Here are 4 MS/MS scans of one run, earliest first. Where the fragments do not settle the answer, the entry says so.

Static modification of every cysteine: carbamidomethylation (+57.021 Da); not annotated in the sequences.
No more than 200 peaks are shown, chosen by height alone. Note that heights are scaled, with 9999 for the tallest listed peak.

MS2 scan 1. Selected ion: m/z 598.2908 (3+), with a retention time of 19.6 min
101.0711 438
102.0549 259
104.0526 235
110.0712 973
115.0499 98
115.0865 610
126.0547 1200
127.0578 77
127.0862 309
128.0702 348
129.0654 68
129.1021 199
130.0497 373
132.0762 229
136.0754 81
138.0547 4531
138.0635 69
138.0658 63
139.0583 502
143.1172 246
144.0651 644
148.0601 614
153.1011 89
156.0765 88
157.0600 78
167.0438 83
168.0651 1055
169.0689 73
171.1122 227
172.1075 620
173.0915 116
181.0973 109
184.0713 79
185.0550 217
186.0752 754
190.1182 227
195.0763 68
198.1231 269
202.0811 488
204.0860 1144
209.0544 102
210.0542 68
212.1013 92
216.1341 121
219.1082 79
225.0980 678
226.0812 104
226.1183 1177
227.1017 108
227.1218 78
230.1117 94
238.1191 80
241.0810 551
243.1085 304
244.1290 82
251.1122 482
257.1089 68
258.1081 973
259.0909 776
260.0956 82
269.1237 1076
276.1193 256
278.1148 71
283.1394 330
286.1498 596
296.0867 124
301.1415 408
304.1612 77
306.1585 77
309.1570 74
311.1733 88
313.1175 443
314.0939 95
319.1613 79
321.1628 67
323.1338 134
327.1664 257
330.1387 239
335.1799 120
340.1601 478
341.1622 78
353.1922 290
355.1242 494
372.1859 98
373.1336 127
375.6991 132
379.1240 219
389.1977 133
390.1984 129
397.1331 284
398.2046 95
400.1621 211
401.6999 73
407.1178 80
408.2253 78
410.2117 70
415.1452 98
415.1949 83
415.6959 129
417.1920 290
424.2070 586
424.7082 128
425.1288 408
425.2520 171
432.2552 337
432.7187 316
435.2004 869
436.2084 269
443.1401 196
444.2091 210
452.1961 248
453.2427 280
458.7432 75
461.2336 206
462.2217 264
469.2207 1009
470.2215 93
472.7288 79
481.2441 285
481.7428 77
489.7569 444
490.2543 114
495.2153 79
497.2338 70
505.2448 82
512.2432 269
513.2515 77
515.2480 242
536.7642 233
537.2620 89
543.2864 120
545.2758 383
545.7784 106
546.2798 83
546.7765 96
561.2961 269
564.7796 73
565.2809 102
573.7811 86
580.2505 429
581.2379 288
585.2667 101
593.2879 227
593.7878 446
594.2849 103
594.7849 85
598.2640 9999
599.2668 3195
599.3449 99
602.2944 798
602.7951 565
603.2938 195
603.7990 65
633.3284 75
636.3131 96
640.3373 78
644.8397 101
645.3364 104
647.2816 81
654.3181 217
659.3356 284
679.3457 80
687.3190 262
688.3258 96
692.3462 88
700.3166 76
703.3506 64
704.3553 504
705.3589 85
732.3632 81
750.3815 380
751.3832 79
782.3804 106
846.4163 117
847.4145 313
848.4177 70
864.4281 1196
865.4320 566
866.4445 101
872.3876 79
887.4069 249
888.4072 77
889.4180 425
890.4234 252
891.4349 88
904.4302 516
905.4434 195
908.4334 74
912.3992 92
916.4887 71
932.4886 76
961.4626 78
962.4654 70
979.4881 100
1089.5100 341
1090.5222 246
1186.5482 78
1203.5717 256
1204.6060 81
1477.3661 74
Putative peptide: HSKPTQANPQGGISNQE
Conf.: 0.99
Other possibilities: none found
Fragment ions: 101.07 (Q immonium), 102.05 (E immonium), 110.07 (H immonium), 130.05 (y1-H2O+), 148.06 (y1+), 225.10 (b2+), 243.11 (int(QGG)), 258.11 (y2-H2O+), 259.09 (y2-NH3+), 260.10 (y2-NH3+ M+1), 276.12 (y2+), 283.14 (int(ANP)), 309.16 (int(PTQ-H2O)), 327.17 (int(PTQ)), 330.14 (int(SNQ)), 335.18 (b3-H2O+), 340.16 (int(NPQ)), 341.16 (int(NPQ) M+1), 353.19 (b3+), 372.19 (int(GISN)), 373.13 (y3-NH3+), 375.70 (b7++), 398.20 (int(PTQA)), 415.19 (int(TQAN)), 424.21 (b8-NH3++), 424.71 (b8-NH3++ M+1), 432.72 (b8++), 453.24 (int(PQGGI)), 472.73 (b9-NH3++), 481.24 (b9++), 481.74 (b9++ M+1), 512.24 (int(PTQAN)), 513.25 (int(PTQAN) M+1), 536.76 (b10-NH3++), 537.26 (b10-NH3++ M+1), 545.28 (b10++), 545.78 (b10++ M+1), 546.28 (b10++ M+2), 546.78 (b10++ M+3), 564.78 (b11-H2O++), 565.28 (b11-H2O++ M+1), 573.78 (b11++), 593.29 (b12-H2O++), 593.79 (b12-NH3++), 594.28 (b12-NH3++ M+1), 594.78 (b12-NH3++ M+2), 602.29 (b12++), 602.80 (b12++ M+1), 603.29 (b12++ M+2), 603.80 (b12++ M+3), 679.35 (b6+), 750.38 (b7+), 751.38 (b7+ M+1), 846.42 (b8-H2O+), 847.41 (b8-NH3+), 848.42 (b8-NH3+ M+1), 864.43 (b8+), 865.43 (b8+ M+1), 912.40 (y9-NH3+), 1186.55 (b12-NH3+), 1203.57 (b12+)

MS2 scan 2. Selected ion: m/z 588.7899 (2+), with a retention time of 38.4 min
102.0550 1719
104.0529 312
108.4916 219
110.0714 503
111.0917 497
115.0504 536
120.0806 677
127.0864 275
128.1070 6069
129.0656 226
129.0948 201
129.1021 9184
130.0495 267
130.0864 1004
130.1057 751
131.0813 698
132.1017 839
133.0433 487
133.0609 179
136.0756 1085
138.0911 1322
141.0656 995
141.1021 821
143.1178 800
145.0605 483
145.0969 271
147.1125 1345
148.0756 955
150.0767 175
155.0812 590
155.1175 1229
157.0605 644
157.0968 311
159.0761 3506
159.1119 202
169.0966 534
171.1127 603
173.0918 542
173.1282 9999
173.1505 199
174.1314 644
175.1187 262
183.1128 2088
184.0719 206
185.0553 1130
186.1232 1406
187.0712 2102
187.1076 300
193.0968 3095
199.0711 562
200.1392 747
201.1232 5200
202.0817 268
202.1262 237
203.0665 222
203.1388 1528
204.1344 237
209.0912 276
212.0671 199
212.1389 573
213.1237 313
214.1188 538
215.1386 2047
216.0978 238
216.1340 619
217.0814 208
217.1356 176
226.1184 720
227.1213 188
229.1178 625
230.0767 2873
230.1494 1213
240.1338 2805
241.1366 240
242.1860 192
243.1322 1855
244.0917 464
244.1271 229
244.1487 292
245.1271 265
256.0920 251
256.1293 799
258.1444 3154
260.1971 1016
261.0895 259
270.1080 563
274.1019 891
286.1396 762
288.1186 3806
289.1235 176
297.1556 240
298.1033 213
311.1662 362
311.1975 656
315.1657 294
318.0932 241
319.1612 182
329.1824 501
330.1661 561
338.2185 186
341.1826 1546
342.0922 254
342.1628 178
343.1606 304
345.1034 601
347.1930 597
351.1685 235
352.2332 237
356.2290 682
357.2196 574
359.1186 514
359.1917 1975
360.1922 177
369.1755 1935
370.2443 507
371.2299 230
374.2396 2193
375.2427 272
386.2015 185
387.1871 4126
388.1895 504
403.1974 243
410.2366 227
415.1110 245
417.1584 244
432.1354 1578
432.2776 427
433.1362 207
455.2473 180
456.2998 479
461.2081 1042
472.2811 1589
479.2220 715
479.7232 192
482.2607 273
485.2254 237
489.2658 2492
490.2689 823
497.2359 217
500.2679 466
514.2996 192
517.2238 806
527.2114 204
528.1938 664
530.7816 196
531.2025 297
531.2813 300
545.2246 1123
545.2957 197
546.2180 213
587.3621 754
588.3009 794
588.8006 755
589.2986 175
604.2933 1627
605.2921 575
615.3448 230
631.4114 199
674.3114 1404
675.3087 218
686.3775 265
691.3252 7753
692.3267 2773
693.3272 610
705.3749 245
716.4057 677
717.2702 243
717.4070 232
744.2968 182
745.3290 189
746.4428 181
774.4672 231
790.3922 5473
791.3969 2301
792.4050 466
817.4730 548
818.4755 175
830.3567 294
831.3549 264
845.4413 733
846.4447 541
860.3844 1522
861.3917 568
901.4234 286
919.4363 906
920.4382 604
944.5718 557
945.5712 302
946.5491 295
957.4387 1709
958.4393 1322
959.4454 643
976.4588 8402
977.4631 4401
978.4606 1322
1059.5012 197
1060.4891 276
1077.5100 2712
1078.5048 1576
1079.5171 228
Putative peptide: VTGEVSDDNLK
Conf.: 0.99
Other possibilities: none found
Fragment ions: 102.06 (E immonium), 129.10 (y1-H2O+), 130.09 (y1-NH3+), 130.11 (y1-H2O+ M+1), 131.08 (int(TG-CO)), 141.07 (int(TG-H2O)), 147.11 (y1+), 159.08 (int(TG)), 159.11 (int(VS-CO)), 169.10 (int(VS-H2O)), 173.13 (a2+), 174.13 (a2+ M+1), 183.11 (b2-H2O+), 185.06 (int(SD-H2O)), 187.07 (int(GE)), 187.11 (int(VS)), 201.12 (b2+), 202.08 (int(DN-CO)), 202.13 (b2+ M+1), 203.07 (int(SD)), 229.12 (int(EV)), 230.08 (int(DN)), 230.15 (a3+), 240.13 (b3-H2O+), 241.14 (b3-H2O+ M+1), 242.19 (y2-H2O+), 258.14 (b3+), 260.20 (y2+), 270.11 (int(TGE-H2O)), 286.14 (int(GEV)), 288.12 (int(TGE)), 289.12 (int(TGE) M+1), 318.09 (int(SDD)), 343.16 (int(DNL)), 345.10 (int(DDN)), 356.23 (y3-H2O+), 359.19 (a4+), 360.19 (a4+ M+1), 369.18 (b4-H2O+), 374.24 (y3+), 375.24 (y3+ M+1), 387.19 (b4+), 388.19 (b4+ M+1), 417.16 (int(VSDD)), 432.14 (int(SDDN)), 433.14 (int(SDDN) M+1), 489.27 (y4+), 490.27 (y4+ M+1), 604.29 (y5+), 605.29 (y5+ M+1), 691.33 (y6+), 692.33 (y6+ M+1), 693.33 (y6+ M+2), 790.39 (y7+), 791.40 (y7+ M+1), 792.41 (y7+ M+2), 901.42 (y8-H2O+), 919.44 (y8+), 920.44 (y8+ M+1), 976.46 (y9+), 977.46 (y9+ M+1), 978.46 (y9+ M+2), 1059.50 (y10-H2O+), 1077.51 (y10+), 1078.50 (y10+ M+1), 1079.52 (y10+ M+2)

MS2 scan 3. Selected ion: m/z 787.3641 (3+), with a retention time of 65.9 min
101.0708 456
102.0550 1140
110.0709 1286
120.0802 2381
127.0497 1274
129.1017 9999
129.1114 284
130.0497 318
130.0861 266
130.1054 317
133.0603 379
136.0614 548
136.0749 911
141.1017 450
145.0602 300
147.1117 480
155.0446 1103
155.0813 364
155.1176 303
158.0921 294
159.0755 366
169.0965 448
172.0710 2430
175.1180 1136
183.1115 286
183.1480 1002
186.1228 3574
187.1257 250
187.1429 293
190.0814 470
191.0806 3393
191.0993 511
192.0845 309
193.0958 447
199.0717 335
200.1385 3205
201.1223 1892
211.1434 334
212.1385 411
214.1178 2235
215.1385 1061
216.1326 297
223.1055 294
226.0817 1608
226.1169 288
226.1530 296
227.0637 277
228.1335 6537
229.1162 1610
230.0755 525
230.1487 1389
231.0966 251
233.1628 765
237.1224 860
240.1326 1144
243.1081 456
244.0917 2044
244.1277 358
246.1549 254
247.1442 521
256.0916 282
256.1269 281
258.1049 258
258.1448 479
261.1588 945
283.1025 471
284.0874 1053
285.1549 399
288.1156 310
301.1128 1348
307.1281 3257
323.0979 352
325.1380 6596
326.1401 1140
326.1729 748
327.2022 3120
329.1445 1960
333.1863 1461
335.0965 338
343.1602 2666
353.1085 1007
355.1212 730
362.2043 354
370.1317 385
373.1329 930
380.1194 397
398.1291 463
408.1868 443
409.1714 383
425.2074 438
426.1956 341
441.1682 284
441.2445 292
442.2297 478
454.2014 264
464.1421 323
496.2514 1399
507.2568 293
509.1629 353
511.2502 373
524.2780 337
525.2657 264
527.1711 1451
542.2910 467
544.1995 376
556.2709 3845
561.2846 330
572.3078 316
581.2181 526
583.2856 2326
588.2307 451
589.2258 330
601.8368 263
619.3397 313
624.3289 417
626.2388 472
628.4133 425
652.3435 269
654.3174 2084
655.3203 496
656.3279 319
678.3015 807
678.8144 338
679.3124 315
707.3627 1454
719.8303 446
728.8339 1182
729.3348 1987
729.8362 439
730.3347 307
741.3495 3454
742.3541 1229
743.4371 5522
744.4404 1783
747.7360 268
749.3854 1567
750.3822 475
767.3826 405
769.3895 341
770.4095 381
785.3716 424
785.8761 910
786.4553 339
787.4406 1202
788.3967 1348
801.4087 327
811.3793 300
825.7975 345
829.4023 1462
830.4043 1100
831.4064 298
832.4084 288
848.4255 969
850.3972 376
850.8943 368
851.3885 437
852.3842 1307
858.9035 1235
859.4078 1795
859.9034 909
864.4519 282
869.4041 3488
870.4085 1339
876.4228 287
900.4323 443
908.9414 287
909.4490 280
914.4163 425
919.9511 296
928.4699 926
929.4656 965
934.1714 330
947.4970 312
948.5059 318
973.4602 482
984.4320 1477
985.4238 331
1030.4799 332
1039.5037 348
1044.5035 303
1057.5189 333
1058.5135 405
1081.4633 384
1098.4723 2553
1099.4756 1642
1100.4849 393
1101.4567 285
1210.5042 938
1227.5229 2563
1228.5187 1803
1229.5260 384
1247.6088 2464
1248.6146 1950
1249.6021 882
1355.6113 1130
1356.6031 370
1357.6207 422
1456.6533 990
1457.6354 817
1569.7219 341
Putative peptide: GNENEVFLTKENDQSASYSAR selected as M+1
Conf.: 0.95
Other possibilities: none found
Fragment ions: 101.07 (Q immonium), 102.06 (E immonium), 120.08 (F immonium), 129.11 (R immonium), 136.07 (Y immonium), 155.04 (b2-NH3+), 158.09 (y1-NH3+), 172.07 (b2+), 175.12 (y1+), 246.15 (y2+), 283.10 (b3-H2O+), 284.09 (b3-NH3+), 301.11 (b3+), 333.19 (y3+), 343.16 (int(NEV)), 355.12 (int(ENE-H2O)), 362.20 (int(FLT)), 373.13 (int(ENE)), 398.13 (b4-NH3+), 409.17 (int(SASY)), 426.20 (y8-H2O++), 496.25 (y4+), 527.17 (b5-NH3+), 544.20 (b5+), 583.29 (y5+), 626.24 (b6-NH3+), 654.32 (y6+), 655.32 (y6+ M+1), 656.33 (y6+ M+2), 678.30 (y12++), 719.83 (y13-H2O++), 728.83 (y13++), 729.33 (y13++ M+1), 729.84 (y13++ M+2), 730.33 (y13++ M+3), 741.35 (y7+), 742.35 (y7+ M+1), 785.37 (y14++), 785.88 (y14++ M+1), 850.40 (y15-NH3++), 850.89 (y15-NH3++ M+1), 851.39 (y8-H2O+), 852.38 (y8-NH3+), 858.90 (y15++), 859.41 (y15++ M+1), 859.90 (y15++ M+2), 869.40 (y8+), 870.41 (y8+ M+1), 984.43 (y9+), 1081.46 (y10-NH3+), 1098.47 (y10+), 1099.48 (y10+ M+1), 1100.48 (y10+ M+2), 1210.50 (y11-NH3+), 1227.52 (y11+), 1228.52 (y11+ M+1), 1229.53 (y11+ M+2), 1355.61 (y12+), 1356.60 (y12+ M+1), 1357.62 (b12-H2O+), 1456.65 (y13+), 1569.72 (y14+)

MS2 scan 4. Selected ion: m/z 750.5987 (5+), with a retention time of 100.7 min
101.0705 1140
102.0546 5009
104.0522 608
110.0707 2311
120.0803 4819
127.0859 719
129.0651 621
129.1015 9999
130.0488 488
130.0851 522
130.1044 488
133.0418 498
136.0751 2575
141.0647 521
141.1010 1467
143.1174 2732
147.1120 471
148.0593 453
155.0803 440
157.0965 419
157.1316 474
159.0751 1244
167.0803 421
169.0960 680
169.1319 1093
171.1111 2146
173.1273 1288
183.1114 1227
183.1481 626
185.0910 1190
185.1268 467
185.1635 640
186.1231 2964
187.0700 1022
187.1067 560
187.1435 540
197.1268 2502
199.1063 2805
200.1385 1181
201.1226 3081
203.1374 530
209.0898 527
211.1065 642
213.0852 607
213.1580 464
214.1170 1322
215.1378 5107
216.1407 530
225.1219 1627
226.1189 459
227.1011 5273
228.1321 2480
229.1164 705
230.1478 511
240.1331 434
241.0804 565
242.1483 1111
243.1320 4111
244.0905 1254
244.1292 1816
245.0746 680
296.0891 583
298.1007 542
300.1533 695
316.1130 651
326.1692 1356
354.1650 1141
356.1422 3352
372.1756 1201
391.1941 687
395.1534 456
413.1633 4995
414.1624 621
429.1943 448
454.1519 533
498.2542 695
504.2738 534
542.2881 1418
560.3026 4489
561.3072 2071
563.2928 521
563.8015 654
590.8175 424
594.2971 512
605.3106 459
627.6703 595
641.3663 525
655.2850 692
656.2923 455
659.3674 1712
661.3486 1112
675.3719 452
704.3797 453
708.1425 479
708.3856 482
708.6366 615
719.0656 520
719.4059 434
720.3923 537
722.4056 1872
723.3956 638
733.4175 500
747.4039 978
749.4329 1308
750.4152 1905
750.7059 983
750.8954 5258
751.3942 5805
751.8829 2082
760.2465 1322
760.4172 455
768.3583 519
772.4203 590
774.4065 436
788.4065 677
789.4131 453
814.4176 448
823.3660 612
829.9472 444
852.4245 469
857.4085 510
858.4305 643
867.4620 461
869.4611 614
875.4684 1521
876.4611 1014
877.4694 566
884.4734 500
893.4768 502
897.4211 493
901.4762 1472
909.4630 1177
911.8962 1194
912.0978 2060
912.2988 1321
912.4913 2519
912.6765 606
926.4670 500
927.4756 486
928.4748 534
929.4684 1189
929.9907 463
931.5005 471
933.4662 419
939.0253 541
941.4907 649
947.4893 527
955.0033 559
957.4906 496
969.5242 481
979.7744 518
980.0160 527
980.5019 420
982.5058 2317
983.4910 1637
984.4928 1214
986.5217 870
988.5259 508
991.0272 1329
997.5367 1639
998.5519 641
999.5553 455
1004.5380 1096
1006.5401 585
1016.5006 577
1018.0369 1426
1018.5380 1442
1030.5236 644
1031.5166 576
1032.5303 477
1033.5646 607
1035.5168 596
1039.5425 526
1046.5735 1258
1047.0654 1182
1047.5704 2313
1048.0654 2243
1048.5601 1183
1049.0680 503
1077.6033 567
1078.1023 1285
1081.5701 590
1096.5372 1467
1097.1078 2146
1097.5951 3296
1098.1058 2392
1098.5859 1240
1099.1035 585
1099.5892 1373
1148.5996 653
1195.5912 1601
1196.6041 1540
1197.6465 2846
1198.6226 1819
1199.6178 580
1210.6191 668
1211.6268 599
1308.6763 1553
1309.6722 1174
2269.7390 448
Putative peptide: ASKSGN[+0.9840]KLVLNVGYSHPVEIVPEEGIEIEVPSQTK
Conf.: 0.30
Other possibilities: ASKSGNKLVLN[+0.9840]VGYSHPVEIVPEEGIEIEVPSQTK (prob. 0.20); ASKSGNKLVLNVGYSHPVEIVPEEGIEIEVPSQTK selected as M+1 (prob. 0.10)
Fragment ions for the leading candidate: 101.07 (Q immonium), 102.05 (E immonium), 110.07 (H immonium), 129.10 (y1-H2O+), 130.09 (y1-NH3+), 130.10 (y1-H2O+ M+1), 136.08 (Y immonium), 141.06 (b2-H2O+), 147.11 (y1+), 159.08 (b2+), 230.15 (y2-H2O+), 542.29 (y5-H2O+), 560.30 (y5+), 561.31 (y5+ M+1), 563.80 (y10-NH3++), 641.37 (y6-H2O+), 659.37 (y6+), 661.35 (b19+++), 708.39 (b14-NH3++), 760.42 (b15++), 788.41 (y7+), 789.41 (y7+ M+1), 869.46 (b25+++), 875.47 (y16-H2O++), 884.47 (y16++), 982.51 (b19-H2O++), 1030.52 (y9+), 1039.54 (b20-NH3++), 1097.60 (b21++), 1098.11 (b21++ M+1), 1197.65 (y33+++), 1210.62 (b23++)

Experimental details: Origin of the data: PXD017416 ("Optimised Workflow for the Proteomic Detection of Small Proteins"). Derived from Bacillus subtilis subsp. subtilis str. 168. Sample conditions: strain: 168 trp+; material: cells (intracellular proteins); extract: Lys-C digest; method: Q Exactive, HCD. Precursor fragmentation: HCD.